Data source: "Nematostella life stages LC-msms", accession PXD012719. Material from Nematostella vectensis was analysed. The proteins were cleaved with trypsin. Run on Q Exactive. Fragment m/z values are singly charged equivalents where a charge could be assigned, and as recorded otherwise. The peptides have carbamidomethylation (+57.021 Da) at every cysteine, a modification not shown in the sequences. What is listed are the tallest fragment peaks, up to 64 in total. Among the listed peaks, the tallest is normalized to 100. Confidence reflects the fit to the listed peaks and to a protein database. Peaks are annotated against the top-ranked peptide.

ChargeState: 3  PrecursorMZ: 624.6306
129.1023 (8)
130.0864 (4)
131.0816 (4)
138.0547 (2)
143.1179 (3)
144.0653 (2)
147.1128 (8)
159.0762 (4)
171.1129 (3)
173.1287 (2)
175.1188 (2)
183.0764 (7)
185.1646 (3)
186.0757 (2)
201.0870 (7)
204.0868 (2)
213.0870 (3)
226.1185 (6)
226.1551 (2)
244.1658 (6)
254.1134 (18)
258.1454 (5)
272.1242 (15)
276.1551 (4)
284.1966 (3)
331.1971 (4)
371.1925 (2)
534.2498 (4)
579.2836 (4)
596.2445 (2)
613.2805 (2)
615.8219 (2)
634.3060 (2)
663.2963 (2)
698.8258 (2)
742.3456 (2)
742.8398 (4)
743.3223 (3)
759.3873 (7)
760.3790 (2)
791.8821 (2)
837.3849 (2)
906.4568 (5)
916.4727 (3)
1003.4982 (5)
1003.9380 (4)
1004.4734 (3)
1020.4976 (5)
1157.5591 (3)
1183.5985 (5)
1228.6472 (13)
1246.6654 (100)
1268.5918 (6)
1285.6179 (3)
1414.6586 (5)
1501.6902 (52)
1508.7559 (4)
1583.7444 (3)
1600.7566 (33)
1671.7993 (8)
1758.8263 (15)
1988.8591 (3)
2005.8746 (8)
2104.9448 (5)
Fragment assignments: y1 = 147.1128, y2 = 276.1551, y6 = 759.3873, y7 = 906.4568, y8 = 1020.4976, y9 = 1157.5591, y9++ = 579.2836, y10 = 1285.6179, y11 = 1414.6586, y12 = 1501.6902, y13 = 1600.7566, y14 = 1671.7993, y15 = 1758.8263, b2 = 201.0870, b3 = 272.1242, b4 = 371.1925, y1-H2O = 129.1023, y1-NH3 = 130.0864, y2-H2O = 258.1454, y10-NH3 = 1268.5918, y10-H2O++ = 634.3060, y11-H2O++ = 698.8258, y12-H2O++ = 742.3456, y12-NH3++ = 742.8398, y13-NH3 = 1583.7444, y13-H2O++ = 791.8821, b2-H2O = 183.0764, b3-H2O = 254.1134, internal-SA-CO = 131.0816, internal-AV-CO = 143.1179, internal-SA = 159.0762, internal-AV = 171.1129, internal-PK = 226.1551, internal-PKEEE = 613.2805
Candidate peptides:
  [Acetyl]-ASAVSEQHNFPKEEEK (almost certain, 99%)
Formula: C80H122N22O30; Calculated monoisotopic mass: 1870.8697 Da; Error: +0.1 ppm; Intensity explained: 56%; Order not shown by the fragments: P11-E14